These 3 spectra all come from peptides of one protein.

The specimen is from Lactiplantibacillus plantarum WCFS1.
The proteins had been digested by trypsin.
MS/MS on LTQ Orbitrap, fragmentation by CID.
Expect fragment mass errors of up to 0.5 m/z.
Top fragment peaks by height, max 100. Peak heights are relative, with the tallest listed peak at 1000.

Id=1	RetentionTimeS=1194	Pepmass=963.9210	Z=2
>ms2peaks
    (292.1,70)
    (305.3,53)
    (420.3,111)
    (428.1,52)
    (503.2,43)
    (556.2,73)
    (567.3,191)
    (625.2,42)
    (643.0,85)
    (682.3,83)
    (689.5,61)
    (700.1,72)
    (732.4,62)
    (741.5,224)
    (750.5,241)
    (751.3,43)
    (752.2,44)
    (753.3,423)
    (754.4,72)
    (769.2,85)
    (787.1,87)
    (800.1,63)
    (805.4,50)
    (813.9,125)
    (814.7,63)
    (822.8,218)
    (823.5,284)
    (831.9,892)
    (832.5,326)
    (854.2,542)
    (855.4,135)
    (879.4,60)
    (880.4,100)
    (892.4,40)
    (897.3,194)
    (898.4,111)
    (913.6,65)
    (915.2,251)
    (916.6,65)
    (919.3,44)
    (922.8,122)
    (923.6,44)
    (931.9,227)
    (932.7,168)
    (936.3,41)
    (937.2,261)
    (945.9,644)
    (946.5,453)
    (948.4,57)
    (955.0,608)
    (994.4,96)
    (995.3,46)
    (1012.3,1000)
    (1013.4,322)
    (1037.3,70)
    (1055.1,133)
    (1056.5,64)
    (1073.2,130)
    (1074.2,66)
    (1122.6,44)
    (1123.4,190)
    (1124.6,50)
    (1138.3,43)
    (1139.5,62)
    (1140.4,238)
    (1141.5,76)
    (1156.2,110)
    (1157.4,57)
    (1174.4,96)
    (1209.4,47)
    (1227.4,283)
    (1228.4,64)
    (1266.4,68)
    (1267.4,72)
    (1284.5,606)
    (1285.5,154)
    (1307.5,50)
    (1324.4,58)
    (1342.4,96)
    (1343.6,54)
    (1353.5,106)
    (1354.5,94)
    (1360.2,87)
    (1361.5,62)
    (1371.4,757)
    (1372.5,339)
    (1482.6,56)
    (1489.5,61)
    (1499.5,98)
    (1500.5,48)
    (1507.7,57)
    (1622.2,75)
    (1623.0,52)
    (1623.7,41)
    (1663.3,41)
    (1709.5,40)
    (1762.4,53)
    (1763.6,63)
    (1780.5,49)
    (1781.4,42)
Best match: TYYQSGSQGTTWM[+15.9949]DSAK (almost certain, 99%)
Marked peaks: y4 at 420.3 | y5 at 567.3 | y6 at 753.3 | y7 at 854.2 | y9 at 1012.3 | y10 at 1140.4 | y11 at 1227.4 | y12 at 1284.5 | y13 at 1371.4 | y14 at 1499.5 | y14²⁺ at 750.5 | y15²⁺ at 831.9 | b3 at 428.1 | b4 at 556.2 | b6 at 700.1 | b7 at 787.1 | b8 at 915.2 | b10 at 1073.2 | b11 at 1174.4 | b12 at 1360.2 | b13 at 1507.7 | b15 at 1709.5 | b16 at 1780.5 | y8-H2O at 937.2 | y9-H2O at 994.4 | y10-NH3 at 1123.4 | y11-H2O at 1209.4 | y12-H2O at 1266.4 | y12-NH3 at 1267.4 | y13-H2O at 1353.5 | y14-NH3 at 1482.6 | y14-H2O²⁺ at 741.5 | y15-H2O²⁺ at 822.8 | b5-H2O at 625.2 | b6-H2O at 682.3 | b7-H2O at 769.2 | b8-H2O at 897.3 | b11-H2O at 1156.2 | b12-H2O at 1342.4 | b13-H2O at 1489.5 | b16-NH3 at 1763.6 | b5 or y12²⁺ at 643.0 | precursor-H2O²⁺ at 955.0 | y6 isotope at 754.4 | y7 isotope at 855.4 | b8-H2O isotope at 898.4 | y9 isotope at 1013.4 | b10 isotope at 1074.2 | y10-NH3 isotope at 1124.6 | y10 isotope at 1141.5 | y11 isotope at 1228.4 | y12 isotope at 1285.5 | y13-H2O isotope at 1354.5 | y13 isotope at 1372.5 | y14 isotope at 1500.5 | b16 isotope at 1781.4

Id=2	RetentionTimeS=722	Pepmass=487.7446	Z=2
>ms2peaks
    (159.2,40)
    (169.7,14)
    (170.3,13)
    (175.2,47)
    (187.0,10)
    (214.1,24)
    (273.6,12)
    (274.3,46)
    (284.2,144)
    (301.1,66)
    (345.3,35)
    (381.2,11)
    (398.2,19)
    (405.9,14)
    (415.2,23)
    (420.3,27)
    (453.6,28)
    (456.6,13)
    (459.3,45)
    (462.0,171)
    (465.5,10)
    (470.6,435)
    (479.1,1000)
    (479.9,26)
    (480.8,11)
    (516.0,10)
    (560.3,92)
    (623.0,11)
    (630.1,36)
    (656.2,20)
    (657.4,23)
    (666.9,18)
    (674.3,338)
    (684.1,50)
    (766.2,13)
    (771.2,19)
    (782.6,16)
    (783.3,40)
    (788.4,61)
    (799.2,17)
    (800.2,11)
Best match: WNNTNAVR (almost certain, 99%)
Marked peaks: y1 at 175.2 | y2 at 274.3 | y3 at 345.3 | y4 at 459.3 | y5 at 560.3 | y6 at 674.3 | y7 at 788.4 | b2 at 301.1 | b3 at 415.2 | b5 at 630.1 | y6-NH3 at 657.4 | b2-NH3 at 284.2 | b7-NH3 at 783.3 | precursor-H2O²⁺ at 479.1

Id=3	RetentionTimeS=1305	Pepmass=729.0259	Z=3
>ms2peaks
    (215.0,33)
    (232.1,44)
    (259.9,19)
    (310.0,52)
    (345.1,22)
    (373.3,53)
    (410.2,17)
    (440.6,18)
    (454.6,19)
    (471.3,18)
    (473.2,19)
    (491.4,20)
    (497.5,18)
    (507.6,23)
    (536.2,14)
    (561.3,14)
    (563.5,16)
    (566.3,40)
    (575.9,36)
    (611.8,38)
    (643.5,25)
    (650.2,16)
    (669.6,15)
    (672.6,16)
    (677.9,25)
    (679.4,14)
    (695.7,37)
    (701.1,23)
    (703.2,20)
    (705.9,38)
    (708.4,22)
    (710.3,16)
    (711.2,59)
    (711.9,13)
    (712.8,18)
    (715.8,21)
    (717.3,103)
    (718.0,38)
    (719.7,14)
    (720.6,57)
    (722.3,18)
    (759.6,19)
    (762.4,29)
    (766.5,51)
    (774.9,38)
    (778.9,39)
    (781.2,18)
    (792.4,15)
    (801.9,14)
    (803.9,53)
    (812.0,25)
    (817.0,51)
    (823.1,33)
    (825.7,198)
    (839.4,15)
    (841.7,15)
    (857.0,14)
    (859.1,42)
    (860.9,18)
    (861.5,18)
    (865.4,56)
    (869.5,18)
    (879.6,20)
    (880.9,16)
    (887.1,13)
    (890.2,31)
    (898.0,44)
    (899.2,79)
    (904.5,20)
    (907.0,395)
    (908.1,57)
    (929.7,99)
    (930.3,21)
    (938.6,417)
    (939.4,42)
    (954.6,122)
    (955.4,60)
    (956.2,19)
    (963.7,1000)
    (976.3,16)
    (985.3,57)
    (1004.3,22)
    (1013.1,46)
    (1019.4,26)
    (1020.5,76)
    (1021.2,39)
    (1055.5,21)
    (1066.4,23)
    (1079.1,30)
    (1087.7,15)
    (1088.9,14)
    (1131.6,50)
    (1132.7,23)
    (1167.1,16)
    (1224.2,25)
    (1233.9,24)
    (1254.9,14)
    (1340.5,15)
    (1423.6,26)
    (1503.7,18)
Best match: C[+57.0215]VIYTNRFPASNHSVEYK (almost certain, 99%)
Marked peaks: y6 at 762.4 | y10 at 1131.6 | y10²⁺ at 566.3 | y12²⁺ at 718.0 | y13²⁺ at 774.9 | y14²⁺ at 825.7 | y15²⁺ at 907.0 | y17²⁺ at 1013.1 | b3 at 373.3 | b10²⁺ at 611.8 | b16²⁺ at 938.6 | y16-H2O²⁺ at 954.6 | b16-H2O²⁺ at 929.7 | a2 at 232.1 | y16²⁺ or y8 at 963.7 | y10 isotope at 1132.7

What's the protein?
Extracellular zinc metalloproteinase, M10 family (zmp2, F9UL67).

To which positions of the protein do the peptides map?
WNNTNAVR (108-115), TYYQSGSQGTTWMDSAK (149-165), CVIYTNRFPASNHSVEYK (166-183).

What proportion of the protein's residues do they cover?
The peptides include 43 of the 230 residues of the protein (19%).